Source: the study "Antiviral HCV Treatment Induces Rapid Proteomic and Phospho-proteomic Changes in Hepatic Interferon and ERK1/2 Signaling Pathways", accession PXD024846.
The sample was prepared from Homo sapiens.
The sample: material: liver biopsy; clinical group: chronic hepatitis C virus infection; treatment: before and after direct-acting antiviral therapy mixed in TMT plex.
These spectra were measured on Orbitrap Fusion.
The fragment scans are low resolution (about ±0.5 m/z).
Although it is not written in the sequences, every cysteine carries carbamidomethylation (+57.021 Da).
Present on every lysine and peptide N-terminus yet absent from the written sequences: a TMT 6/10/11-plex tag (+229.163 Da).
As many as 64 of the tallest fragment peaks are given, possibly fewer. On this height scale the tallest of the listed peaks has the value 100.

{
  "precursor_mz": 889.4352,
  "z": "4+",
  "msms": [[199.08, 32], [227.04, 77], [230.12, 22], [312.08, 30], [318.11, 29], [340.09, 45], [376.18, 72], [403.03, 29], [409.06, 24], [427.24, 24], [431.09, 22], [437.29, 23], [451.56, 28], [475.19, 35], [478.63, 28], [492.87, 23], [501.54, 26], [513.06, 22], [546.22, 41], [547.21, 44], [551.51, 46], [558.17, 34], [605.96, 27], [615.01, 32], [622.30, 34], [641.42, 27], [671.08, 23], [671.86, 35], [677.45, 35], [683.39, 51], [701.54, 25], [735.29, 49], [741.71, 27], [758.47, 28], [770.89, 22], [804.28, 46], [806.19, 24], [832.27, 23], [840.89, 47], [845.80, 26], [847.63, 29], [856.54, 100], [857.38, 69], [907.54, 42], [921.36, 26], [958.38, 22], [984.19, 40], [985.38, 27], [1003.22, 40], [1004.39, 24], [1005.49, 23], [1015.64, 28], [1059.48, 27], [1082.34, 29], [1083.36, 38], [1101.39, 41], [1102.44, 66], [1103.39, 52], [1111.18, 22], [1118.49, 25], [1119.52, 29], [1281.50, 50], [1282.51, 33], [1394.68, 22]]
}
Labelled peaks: none made
Putative IDs: no confident match
Measured neutral mass: 3553.712 Da